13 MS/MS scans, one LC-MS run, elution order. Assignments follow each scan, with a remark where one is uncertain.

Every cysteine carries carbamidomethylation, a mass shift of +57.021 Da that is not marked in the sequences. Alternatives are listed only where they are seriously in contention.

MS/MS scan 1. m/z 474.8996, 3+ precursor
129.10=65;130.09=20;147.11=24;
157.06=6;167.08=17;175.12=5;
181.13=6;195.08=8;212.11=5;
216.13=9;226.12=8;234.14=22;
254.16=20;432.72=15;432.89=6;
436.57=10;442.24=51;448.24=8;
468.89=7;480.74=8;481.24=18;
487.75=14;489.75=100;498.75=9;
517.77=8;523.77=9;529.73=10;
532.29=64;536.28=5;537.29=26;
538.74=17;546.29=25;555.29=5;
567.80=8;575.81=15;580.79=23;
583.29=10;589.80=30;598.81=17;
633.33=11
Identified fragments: y1 +K at 147.11; y2 +S at 234.14; b2 +RP at 254.16; b9²⁺ at 538.74; y1-H2O at 129.10; y1-NH3 at 130.09; y2-H2O at 216.13; y10-H3PO4²⁺ at 536.28; b8-H3PO4²⁺ at 432.72; b9-H3PO4²⁺ at 489.75; b9-H2O²⁺ at 529.73; b10-H3PO4²⁺ at 546.29; b11-H3PO4²⁺ at 589.80; parent-H3PO4³⁺ at 442.24; parent-H2O³⁺ at 468.89
Call: RPS[+79.9663]RPSNSNISK
Match confidence: tentative
Lower-ranked matches: RPSRPS[+79.9663]NSNISK - speculative; RPSRPSNS[+79.9663]NISK - speculative
The site of the modification is ambiguous.
Species: Homo sapiens

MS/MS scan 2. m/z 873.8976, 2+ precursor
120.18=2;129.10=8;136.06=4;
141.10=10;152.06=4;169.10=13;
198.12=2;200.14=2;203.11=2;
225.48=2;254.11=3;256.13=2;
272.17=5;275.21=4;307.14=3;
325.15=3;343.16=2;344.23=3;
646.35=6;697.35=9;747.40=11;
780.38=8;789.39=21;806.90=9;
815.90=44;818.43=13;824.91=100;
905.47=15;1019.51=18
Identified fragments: y2 +KK at 275.21; b2 +AP at 169.10; b3 +S at 256.13; b4 +S at 343.16; y1-H2O at 129.10; y3-H3PO4 at 344.23; y6-H3PO4 at 646.35; y7-H3PO4 at 747.40; y8-H3PO4 at 818.43; y9-H3PO4 at 905.47; y10-H3PO4 at 1019.51; y14-H3PO4²⁺ at 697.35; y16-H3PO4²⁺ at 789.39; b4-H2O at 325.15; a2 at 141.10; parent-H3PO4²⁺ at 824.91
Call: APSSSSLNSATSSQS[+79.9663]KK
Match confidence: tentative
Lower-ranked matches: APSSSSLNSATS[+79.9663]SQSKK - speculative; APSSSSLNSATSS[+79.9663]QSKK - speculative
The site of the modification is ambiguous.
Species: Homo sapiens

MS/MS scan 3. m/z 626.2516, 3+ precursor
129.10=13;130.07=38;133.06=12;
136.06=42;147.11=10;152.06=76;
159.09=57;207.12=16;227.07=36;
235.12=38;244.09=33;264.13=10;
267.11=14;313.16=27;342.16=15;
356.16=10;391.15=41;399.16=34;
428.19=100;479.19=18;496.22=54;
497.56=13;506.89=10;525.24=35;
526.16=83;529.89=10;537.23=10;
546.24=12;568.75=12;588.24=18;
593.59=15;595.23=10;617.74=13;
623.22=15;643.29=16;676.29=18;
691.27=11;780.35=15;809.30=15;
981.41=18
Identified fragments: y1 +N at 133.06; y3 +HE at 399.16; y4 +P at 496.22; y5 +F at 643.29; y6 +H at 780.35; y8 +NS at 981.41; y11²⁺ +PWS at 676.29; b4 at 526.16; b5 +P at 623.22; b6 +W at 809.30; b10²⁺ at 617.74; b11²⁺ +F at 691.27; y2-H2O at 244.09; y4-NH3 at 479.19; b3-H3PO4 at 313.16; b4-H3PO4 at 428.19; b5-H3PO4 at 525.24; b6-H3PO4²⁺ at 356.16; b10-H3PO4²⁺ at 568.75; parent-H3PO4³⁺ at 593.59; internal PH-CO at 207.12; internal PH at 235.12; internal HE at 267.11; W immonium at 159.09
Call: RS[+79.9663]SDPWSNSHFPHEN
Match confidence: tentative
Lower-ranked matches: RSS[+79.9663]DPWSNSHFPHEN - tentative
The site of the modification is ambiguous.
Species: Homo sapiens

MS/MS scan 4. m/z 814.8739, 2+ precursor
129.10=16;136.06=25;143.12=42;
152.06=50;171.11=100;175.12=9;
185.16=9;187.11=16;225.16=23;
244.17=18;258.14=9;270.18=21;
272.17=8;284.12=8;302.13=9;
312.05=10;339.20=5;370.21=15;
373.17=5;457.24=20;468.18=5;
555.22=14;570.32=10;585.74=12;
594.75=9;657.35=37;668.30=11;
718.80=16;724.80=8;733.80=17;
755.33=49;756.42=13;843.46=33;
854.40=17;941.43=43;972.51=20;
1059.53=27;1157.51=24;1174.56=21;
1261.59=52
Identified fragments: y2 +PK at 244.17; y4 +GS[+79.9663] at 468.18; y5 +S at 555.22; y6 +L at 668.30; y7 +S at 755.33; y8 +V at 854.40; y9 +S at 941.43; y11 +SE at 1157.51; b2 +VA at 171.11; b3 +V at 270.18; y1-H2O at 129.10; y4-H3PO4 at 370.21; y5-H3PO4 at 457.24; y6-H3PO4 at 570.32; y7-H3PO4 at 657.35; y8-H3PO4 at 756.42; y9-H3PO4 at 843.46; y11-H3PO4 at 1059.53; y12-H3PO4 at 1174.56; y13-H3PO4 at 1261.59; b4-H2O at 339.20; a2 at 143.12; internal VS at 187.11; internal AVS at 258.14; internal VSD-H2O at 284.12; internal VSD at 302.13; internal AVSD at 373.17
Call: VAVSDSESVSLSGS[+79.9663]PK
Match confidence: firm
Lower-ranked matches: none close
Share of listed intensity explained: 75% | Backbone bonds with an ion: 10 of 15 | Species: Homo sapiens | Stretches of unproven order: V1-A2, S4-D5, S6-E7, G13-S14, P15-K16

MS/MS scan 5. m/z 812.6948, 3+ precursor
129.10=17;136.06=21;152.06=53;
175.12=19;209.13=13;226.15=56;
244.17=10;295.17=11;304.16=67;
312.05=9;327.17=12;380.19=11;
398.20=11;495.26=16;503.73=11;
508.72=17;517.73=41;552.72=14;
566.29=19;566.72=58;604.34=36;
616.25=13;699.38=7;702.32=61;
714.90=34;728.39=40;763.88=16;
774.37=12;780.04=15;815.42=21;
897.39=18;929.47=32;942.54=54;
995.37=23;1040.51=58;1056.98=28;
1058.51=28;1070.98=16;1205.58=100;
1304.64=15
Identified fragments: y1 +R at 175.12; y2 +E at 304.16; y6 at 728.39; y7 +S at 815.42; y8 +N at 929.47; y9 +E at 1058.51; y10 +F at 1205.58; y11 +V at 1304.64; b2 +KP at 226.15; b9 at 995.37; b10²⁺ +H at 566.72; b11²⁺ +V at 616.25; y19-H3PO4²⁺ at 1056.98; b2-NH3 at 209.13; b9-H3PO4 at 897.39; b10-H3PO4²⁺ at 517.73; parent-H3PO4³⁺ at 780.04; internal NSPV at 398.20
Call: KPS[+79.9663]TEGGEEHVFENSPVLDER
Match confidence: fair
Lower-ranked matches: KPST[+79.9663]EGGEEHVFENSPVLDER - speculative
The site of the modification is ambiguous.
Species: Homo sapiens

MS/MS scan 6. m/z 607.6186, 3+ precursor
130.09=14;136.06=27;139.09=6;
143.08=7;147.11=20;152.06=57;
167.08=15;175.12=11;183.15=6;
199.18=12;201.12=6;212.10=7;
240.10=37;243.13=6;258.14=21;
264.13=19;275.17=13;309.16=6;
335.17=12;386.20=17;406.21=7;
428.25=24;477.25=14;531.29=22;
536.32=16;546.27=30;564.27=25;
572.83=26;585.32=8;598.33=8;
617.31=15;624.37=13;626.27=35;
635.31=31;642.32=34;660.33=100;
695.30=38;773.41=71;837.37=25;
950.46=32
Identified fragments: y1 +K at 147.11; y2 +Q at 275.17; y4 +QQ at 531.29; y5 +E at 660.33; y6 +I at 773.41; b2 +AA at 143.08; y1-NH3 at 130.09; y2-NH3 at 258.14; y3-NH3 at 386.20; y5-H2O at 642.32; b3-H3PO4 at 212.10; b4-H3PO4 at 309.16; b5-H3PO4 at 406.21; b6-H3PO4 at 477.25; b8-H3PO4 at 635.31; b10-H3PO4 at 837.37; b11-H3PO4 at 950.46; internal IE at 243.13
Call: AAS[+79.9663]PPASASDLIEQQQK
Match confidence: good
Lower-ranked matches: none close
Share of listed intensity explained: 50% | Backbone bonds with an ion: 6 of 16 | Species: Homo sapiens | Stretches of unproven order: S3-L11

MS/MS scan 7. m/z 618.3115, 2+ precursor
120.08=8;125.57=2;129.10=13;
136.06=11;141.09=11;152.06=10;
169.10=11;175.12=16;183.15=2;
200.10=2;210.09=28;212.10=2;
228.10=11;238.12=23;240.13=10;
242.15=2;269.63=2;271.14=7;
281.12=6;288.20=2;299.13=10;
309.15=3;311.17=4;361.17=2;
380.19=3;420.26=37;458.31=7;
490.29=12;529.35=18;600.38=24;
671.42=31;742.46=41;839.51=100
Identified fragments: y1 +R at 175.12; y2 +L at 288.20; y4 +GL at 458.31; y5 +A at 529.35; y6 +A at 600.38; y7 +A at 671.42; y8 +A at 742.46; y9 +P at 839.51; y9²⁺ at 420.26; y11-H3PO4²⁺ at 490.29; b3-H3PO4 at 228.10; b4-H3PO4 at 299.13; internal AP at 169.10; internal AAG at 200.10; internal APA at 240.13; internal AGL at 242.15; internal AAAG at 271.14; internal APAA at 311.17
Call: ASS[+79.9663]APAAAAGLLR
Match confidence: fair
Lower-ranked matches: AS[+79.9663]SAPAAAAGLLR - speculative
The site of the modification is ambiguous.
Species: Homo sapiens

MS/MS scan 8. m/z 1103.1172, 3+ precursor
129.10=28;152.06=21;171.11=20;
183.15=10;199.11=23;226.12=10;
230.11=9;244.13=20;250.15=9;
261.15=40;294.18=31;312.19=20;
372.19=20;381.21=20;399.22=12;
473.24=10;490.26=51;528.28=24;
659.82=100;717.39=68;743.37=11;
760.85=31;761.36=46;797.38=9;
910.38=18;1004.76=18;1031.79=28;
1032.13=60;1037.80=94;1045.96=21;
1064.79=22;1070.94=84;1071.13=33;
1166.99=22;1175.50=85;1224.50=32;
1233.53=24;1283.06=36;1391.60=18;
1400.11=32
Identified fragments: y2 +NK at 261.15; y4 +TQ at 490.26; y7 +GAV at 717.39; y12²⁺ at 659.82; y14²⁺ +SD at 760.85; b2 +TP at 199.11; b3 +L at 312.19; b4 +S at 399.22; y1-H2O at 129.10; y2-NH3 at 244.13; y3-NH3 at 372.19; y4-NH3 at 473.24; y17-H3PO4²⁺ at 910.38; b3-H2O at 294.18; b4-H2O at 381.21; b5-H2O at 528.28; b7-H2O at 743.37; a2 at 171.11; internal TQ at 230.11
Call: TPLSFTNPLHS[+79.9663]DDS[+79.9663]DSDERNSDGAVTQNK
Match confidence: fair
Lower-ranked matches: none close

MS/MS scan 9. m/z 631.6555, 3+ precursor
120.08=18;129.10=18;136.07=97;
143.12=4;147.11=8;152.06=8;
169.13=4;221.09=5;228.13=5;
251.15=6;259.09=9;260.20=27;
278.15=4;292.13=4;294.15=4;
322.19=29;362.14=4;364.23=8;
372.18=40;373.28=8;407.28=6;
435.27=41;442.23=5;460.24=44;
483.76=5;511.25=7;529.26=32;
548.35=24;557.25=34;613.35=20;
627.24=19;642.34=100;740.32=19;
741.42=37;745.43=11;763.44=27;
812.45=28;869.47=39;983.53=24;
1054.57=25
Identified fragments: y1 +K at 147.11; y4 +PSE at 460.24; y5 +S[+79.9663] at 627.24; y6 +L at 740.32; b3 +AIH at 322.19; b4 +L at 435.27; b5 +I at 548.35; b7 +TN at 763.44; b9 +YG at 983.53; b10 +A at 1054.57; y1-H2O at 129.10; y4-H2O at 442.23; y5-H3PO4 at 529.26; y6-H3PO4 at 642.34; y8-H3PO4 at 812.45; y9-H3PO4 at 869.47; b7-H2O at 745.43; b9-NH3²⁺ at 483.76; internal YG at 221.09; internal GAV at 228.13; internal IH at 251.15; internal YGA at 292.13; internal IHL at 364.23; Y immonium at 136.07
Call: AIHLITNYGAVLS[+79.9663]PSEK
Match confidence: firm
Lower-ranked matches: none close
Share of listed intensity explained: 73% | Backbone bonds with an ion: 10 of 16 | Species: Homo sapiens | Stretches of unproven order: A1-H3, T6-N7, Y8-G9, P14-E16

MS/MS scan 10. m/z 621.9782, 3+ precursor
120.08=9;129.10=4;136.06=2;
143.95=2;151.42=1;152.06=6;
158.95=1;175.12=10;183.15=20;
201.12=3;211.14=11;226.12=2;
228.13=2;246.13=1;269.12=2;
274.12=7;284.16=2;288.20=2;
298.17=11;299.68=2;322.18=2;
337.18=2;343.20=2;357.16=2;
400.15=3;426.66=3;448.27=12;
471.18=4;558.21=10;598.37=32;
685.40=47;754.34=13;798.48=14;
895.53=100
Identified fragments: y1 +R at 175.12; y5 at 598.37; y5²⁺ at 299.68; y6 +S at 685.40; y6²⁺ at 343.20; y7 +L at 798.48; y8 +P at 895.53; y8²⁺ at 448.27; b4-H3PO4 at 400.15; b5-H3PO4 at 471.18; b6-H3PO4 at 558.21; internal PL-CO at 183.15; internal SL at 201.12; internal PL at 211.14; internal PQ at 226.12; internal QV at 228.13; internal TVP at 298.17
Call: S[+79.9663]DSQASLTVPLSPQVVR
Match confidence: tentative
Lower-ranked matches: SDS[+79.9663]QASLTVPLSPQVVR - speculative; SDSQAS[+79.9663]LTVPLSPQVVR - speculative; SDSQASLT[+79.9663]VPLSPQVVR - speculative
The site of the modification is ambiguous.
Species: Homo sapiens

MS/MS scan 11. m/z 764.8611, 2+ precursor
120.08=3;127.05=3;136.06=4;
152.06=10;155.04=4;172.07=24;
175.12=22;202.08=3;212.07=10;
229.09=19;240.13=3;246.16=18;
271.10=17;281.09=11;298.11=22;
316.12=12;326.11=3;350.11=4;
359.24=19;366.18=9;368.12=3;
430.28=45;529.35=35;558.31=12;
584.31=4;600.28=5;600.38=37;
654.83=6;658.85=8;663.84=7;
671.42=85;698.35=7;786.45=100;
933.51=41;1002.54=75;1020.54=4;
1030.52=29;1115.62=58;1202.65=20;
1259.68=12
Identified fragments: y1 +R at 175.12; y2 +A at 246.16; y3 +L at 359.24; y4 +A at 430.28; y5 +V at 529.35; y6 +A at 600.38; y7 +A at 671.42; y8 +D at 786.45; y9 +F at 933.51; b2 +NG at 172.07; b3 +G at 229.09; b4 +S at 316.12; y10-H3PO4 at 1002.54; y11-H3PO4 at 1115.62; y11-H3PO4²⁺ at 558.31; y12-H3PO4 at 1202.65; y13-H3PO4 at 1259.68; y14-H3PO4²⁺ at 658.85; b2-NH3 at 155.04; b3-NH3 at 212.07; b4-H2O at 298.11; internal GGS at 202.08; internal LS[+79.9663] at 281.09; internal SLS[+79.9663]-H2O at 350.11; internal SLS[+79.9663] at 368.12; F immonium at 120.08
Call: NGGSLS[+79.9663]FDAAVALAR
Match confidence: firm
Lower-ranked matches: none close
Share of listed intensity explained: 86% | Backbone bonds with an ion: 12 of 14 | Species: Homo sapiens | Stretches of unproven order: N1-G2, L5-S6

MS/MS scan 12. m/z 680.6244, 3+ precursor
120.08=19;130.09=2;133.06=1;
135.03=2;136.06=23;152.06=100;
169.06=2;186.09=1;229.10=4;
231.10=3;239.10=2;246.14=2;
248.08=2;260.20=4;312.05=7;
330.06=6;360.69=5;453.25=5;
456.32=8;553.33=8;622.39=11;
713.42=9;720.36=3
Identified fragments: y2 +LK at 260.20; y4 +PV at 456.32; y6 +PS[+79.9663] at 720.36; y6²⁺ at 360.69; b2 +AN at 186.09; y1-NH3 at 130.09; y6-H3PO4 at 622.39; b2-NH3 at 169.06; F immonium at 120.08
Call: ANS[+79.9663]TSDSVFTETPS[+79.9663]PVLK
Match confidence: speculative
Lower-ranked matches: ANSTSDS[+79.9663]VFTETPS[+79.9663]PVLK - speculative; ANSTS[+79.9663]DSVFTETPS[+79.9663]PVLK - speculative; ANSTSDSVFTET[+79.9663]PS[+79.9663]PVLK - speculative
The site of the modification is ambiguous.

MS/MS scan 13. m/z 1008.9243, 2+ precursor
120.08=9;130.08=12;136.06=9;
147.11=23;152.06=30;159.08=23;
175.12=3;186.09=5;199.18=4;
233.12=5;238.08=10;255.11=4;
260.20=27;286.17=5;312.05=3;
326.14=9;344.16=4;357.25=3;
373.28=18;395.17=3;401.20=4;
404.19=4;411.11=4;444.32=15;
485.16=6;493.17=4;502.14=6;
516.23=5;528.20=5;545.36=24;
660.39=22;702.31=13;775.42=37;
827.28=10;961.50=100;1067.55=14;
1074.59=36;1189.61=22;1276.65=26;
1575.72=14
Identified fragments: y1 +K at 147.11; y2 +I at 260.20; y3 +L at 373.28; y4 +A at 444.32; y5 +T at 545.36; y6 +D at 660.39; y7 +D at 775.42; y8 +W at 961.50; y9 +I at 1074.59; y10 +D at 1189.61; y11 +S at 1276.65; b4 at 344.16; y1-NH3 at 130.08; y14-H3PO4 at 1575.72; b4-H2O at 326.14; b6-H3PO4 at 528.20; internal GQ at 186.09; internal TAL at 286.17; internal DTAL at 401.20
Call: GTGQS[+79.9663]DDSDIWDDTALIK
Match confidence: firm
Lower-ranked matches: none close
Share of listed intensity explained: 70% | Backbone bonds with an ion: 12 of 17 | Species: Homo sapiens | Stretches of unproven order: G1-Q4, S5-D7

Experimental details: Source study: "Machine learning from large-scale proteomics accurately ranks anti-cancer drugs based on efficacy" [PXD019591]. The analysed material came from Homo sapiens. Conditions of this sample: material: cancer cell line. Digested with trypsin. The instrument in this experiment was Q Exactive Plus.